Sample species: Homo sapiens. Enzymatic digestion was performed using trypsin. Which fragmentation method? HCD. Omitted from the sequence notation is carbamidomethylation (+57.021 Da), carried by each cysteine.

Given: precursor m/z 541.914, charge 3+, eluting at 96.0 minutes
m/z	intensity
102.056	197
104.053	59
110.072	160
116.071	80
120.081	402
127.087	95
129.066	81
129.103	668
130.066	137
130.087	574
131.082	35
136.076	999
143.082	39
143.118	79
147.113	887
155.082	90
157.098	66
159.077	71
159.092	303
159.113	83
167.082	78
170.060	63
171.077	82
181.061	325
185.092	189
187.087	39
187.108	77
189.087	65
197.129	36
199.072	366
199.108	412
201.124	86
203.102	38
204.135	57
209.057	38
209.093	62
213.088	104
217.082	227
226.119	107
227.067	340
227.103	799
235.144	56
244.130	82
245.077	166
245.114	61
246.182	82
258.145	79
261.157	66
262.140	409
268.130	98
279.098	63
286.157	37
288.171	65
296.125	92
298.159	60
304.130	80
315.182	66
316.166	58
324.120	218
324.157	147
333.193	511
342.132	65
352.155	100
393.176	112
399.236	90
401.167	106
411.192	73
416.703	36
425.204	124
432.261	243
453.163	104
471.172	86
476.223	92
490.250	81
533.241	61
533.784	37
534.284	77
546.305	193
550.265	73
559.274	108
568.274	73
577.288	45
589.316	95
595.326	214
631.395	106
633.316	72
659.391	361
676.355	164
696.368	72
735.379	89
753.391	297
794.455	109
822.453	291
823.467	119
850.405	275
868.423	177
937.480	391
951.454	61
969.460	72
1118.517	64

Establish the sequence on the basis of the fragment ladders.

Precursor m/z = 541.914, charge = 3+, neutral mass = 1622.720 Da.

From a start of water plus a proton (19.018), the y ions read from the C-terminal end:
y1 147.113: +128.095 = K
y2 333.193: +186.080 = W
y3 432.261: +99.068 = V
y4 595.326: +163.065 = Y
y5 696.368: +101.042 = T
y6 753.391: +57.023 = G
y7 868.423: +115.032 = D
y8 969.460: +101.037 = T
What remains between the final y ion and the whole peptide (MH+)? 654.27 = a gap (residues unknown)

b-ion series, N-terminus onward, starting at 1.007 (a proton):
b2 245.077: +244.070 = possibly D + E, or M(+15.99) + P
b3 342.132: +97.055 = P
b4 471.172: +129.040 = E

Given the precursor mass, the b ion at 471.172 and the y ion at 969.460 break bonds that are 184.10 apart: possibly A + L/I, or P + S

These singly charged ions give only part of the sequence: <244.070>PE<184.10>TDGTYVWK.

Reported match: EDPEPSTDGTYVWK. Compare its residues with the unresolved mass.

244.070 = ED (calculated 244.070)
184.10 = PS (calculated 184.085)
Total: 1622.710 Da calculated, 1622.720 Da from the precursor.

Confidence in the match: almost certain
Fragment assignments: {"imm. Y": 136.076, "y1": 147.113, "y1-H2O": 129.103, "y1-NH3": 130.087, "y2": 333.193, "b2-H2O": 227.067, "imm. W": 159.092, "y6": 753.391, "y7-H2O": 850.405, "y3": 432.261, "a2": 217.082, "b3-H2O": 324.120, "y4": 595.326, "a1": 102.056, "y7": 868.423, "b2": 245.077, "internal-PEP": 324.157, "internal-PSTD": 401.167, "b4-H2O": 453.163, "y6-H2O": 735.379, "b4": 471.172, "y10-H2O 2+": 568.274, "internal-TYVW": 550.265, "y5": 696.368, "y8": 969.460, "y2-H2O": 315.182, "b3": 342.132, "y8-H2O": 951.454, "y2-NH3": 316.166, "y10 2+": 577.288}